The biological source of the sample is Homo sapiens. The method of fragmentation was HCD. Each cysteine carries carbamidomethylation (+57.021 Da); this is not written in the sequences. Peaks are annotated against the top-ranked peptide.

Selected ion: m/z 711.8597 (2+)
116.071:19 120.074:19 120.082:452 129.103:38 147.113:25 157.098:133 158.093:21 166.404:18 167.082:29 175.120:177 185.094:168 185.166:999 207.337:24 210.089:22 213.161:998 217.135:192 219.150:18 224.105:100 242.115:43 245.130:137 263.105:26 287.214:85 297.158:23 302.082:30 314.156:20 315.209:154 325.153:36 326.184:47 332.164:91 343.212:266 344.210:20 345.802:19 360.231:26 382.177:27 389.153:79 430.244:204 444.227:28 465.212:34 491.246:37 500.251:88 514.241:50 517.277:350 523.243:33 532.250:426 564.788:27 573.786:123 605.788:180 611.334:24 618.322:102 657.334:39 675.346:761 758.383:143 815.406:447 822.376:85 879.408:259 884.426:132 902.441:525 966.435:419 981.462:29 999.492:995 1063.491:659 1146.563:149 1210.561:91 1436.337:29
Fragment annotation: immonium F = 120.08 | internal-PS-CO = 157.10 | y1-NH3 = 158.09 | internal-PS-H2O = 167.08 | y1 = 175.12 | internal-PS = 185.09 | a2 = 185.17 | b2 = 213.16 | internal-FP-CO = 217.14 | internal-PSG-H2O = 224.11 | internal-PSG = 242.12 | internal-FP = 245.13 | y3-NH3 = 326.18 | internal-FPS = 332.16 | y3 = 343.21 | b3 = 360.23 | internal-PSGM[Oxidation] = 389.15 | y4 = 430.24 | y5-NH3 = 500.25 | y5 = 517.28 | y11-H2O 2+ = 523.24 | y11 2+ = 532.25 | y12-CH4SO 2+ = 573.79 | y12 2+ = 605.79 | y6 = 618.32 | y7-H2O = 657.33 | y7 = 675.35 | y8-CH4SO = 758.38 | y9-CH4SO = 815.41 | y8 = 822.38 | y9 = 879.41 | y10-CH4SO = 902.44 | y10 = 966.44 | y11-CH4SO = 999.49 | y11 = 1063.49 | y12-CH4SO = 1146.56 | y12 = 1210.56
First choice: IVFPSGM[Oxidation]GTSSPAR
How sure: confident
Mods: oxidation on M7; Formula: C61H99N17O20S; Calculated mass: 1421.6973 Da; Error: +5.3 ppm; Explained intensity: 91%; Protein: Programmed cell death protein 1 (PDCD1, Q15116); Location: 251-264; Species: Homo sapiens; Precursor neutral mass: 1421.705 Da; Residues whose order the peaks leave open: I1-V2, P12-A13